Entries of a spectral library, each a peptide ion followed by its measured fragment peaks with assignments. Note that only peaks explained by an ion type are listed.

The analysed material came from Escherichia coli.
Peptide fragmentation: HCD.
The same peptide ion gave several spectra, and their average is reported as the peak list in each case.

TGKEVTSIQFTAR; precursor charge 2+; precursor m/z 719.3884
101.071 <2> "immonium Q"
120.081 <2> "immonium F"
159.077 <4> "b2+"
173.092 <2> "int. TA"
175.119 <11> "y1+"
186.124 <23> "int. GK"
240.134 <5> "int. KE-H2O"
246.156 <4> "y2+"
258.145 <3> "int. KE"
269.160 <6> "b3-H2O+"
287.171 <23> "b3+"
297.156 <3> "int. GKE-H2O"
315.166 <3> "int. GKE"
347.203 <6> "y3+"
357.213 <4> "int. KEV"
388.219 <4> "a4+"
398.203 <19> "b4-H2O+"
414.235 <3> "int. GKEV"
416.214 <53> "b4+"
487.288 <8> "a5+"
494.272 <10> "y4+"
497.274 <5> "b5-H2O+"
515.282 <29> "b5+"
598.318 <4> "b6-H2O+"
605.306 <2> "y5-NH3+"
616.330 <7> "b6+"
622.331 <20> "y5+"
631.348 <2> "y11-H2O++"
631.844 <2> "y11-NH3++"
640.353 <21> "y11++"
668.864 <7> "y12++"
703.362 <3> "b7+"
710.384 <11> "prec-H2O++"
735.414 <14> "y6+"
816.446 <3> "b8+"
822.446 <40> "y7+"
905.484 <3> "y8-H2O+"
923.494 <100> "y8+"
1022.562 <66> "y9+"
1133.594 <6> "y10-H2O+"
1151.604 <64> "y10+"
Assignment confidence: 0.99

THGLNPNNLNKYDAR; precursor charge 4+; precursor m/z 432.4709
136.077 <17> "immonium Y"
175.120 <18> "y1+"
195.089 <15> "int. HG"
239.116 <46> "b2+"
246.158 <100> "y2+"
296.137 <32> "b3+"
361.185 <27> "y3+"
381.227 <14> "a4+"
402.209 <18> "y10+++"
409.222 <24> "b4+"
440.238 <11> "y7++"
497.262 <15> "y8++"
523.266 <45> "b5+"
524.252 <46> "y4+"
766.389 <17> "y6+"
Assignment confidence: 0.99

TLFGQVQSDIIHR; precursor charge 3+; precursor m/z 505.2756
110.072 <2> "immonium H"
120.081 <26> "immonium F"
175.119 <13> "y1+"
177.102 <2> "int. FG-CO"
186.087 <13> "int. GQ"
187.144 <100> "a2+"
205.097 <6> "int. FG"
215.139 <17> "b2+"
285.155 <4> "int. GQV"
295.151 <2> "y2-NH3+"
312.177 <12> "y2+"
333.155 <20> "int. FGQ"
425.261 <10> "y3+"
426.224 <1> "y7-NH3++"
432.224 <3> "int. FGQV"
538.345 <9> "y4+"
653.372 <6> "y5+"
740.404 <22> "y6+"
850.450 <2> "y7-H2O+"
851.437 <4> "y7-NH3+"
868.462 <20> "y7+"
967.531 <11> "y8+"
Assignment confidence: 0.99

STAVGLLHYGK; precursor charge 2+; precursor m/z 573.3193
129.103 <85> "y1-H2O+"
130.087 <76> "y1-NH3+"
136.076 <100> "immonium Y"
147.113 <91> "y1+"
171.077 <53> "b2-H2O+"
189.088 <16> "b2+"
242.114 <62> "b3-H2O+"
260.125 <14> "b3+"
367.199 <18> "y3+"
421.257 <14> "int. GLLH"
504.257 <26> "y4+"
617.340 <18> "y5+"
787.451 <42> "y7+"
886.515 <18> "y8+"
Assignment confidence: 0.99

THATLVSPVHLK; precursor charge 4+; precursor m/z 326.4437
60.045 <4> "immonium S"
70.066 <25> "immonium P"
72.082 <64> "immonium V"
74.061 <4> "y1++"
84.081 <15> "immonium K-NH3"
86.097 <100> "immonium L/I"
110.072 <19> "immonium H"
129.102 <10> "y1-H2O+"
130.086 <5> "y1-NH3+"
147.113 <5> "y1+"
157.098 <4> "int. SP-CO"
159.113 <7> "int. VS-CO"
185.092 <3> "int. SP"
187.108 <2> "int. VS"
209.103 <3> "int. HA"
223.155 <2> "int. HL-CO"
237.135 <3> "int. VH"
239.114 <10> "b2+"
251.150 <5> "int. HL"
260.197 <1> "y2+"
292.138 <2> "b3-H2O+"
297.192 <4> "y5++"
310.151 <5> "b3+"
334.187 <4> "int. PVH"
393.188 <4> "b4-H2O+"
397.255 <4> "y3+"
411.198 <3> "b4+"
496.328 <2> "y4+"
Assignment confidence: 0.99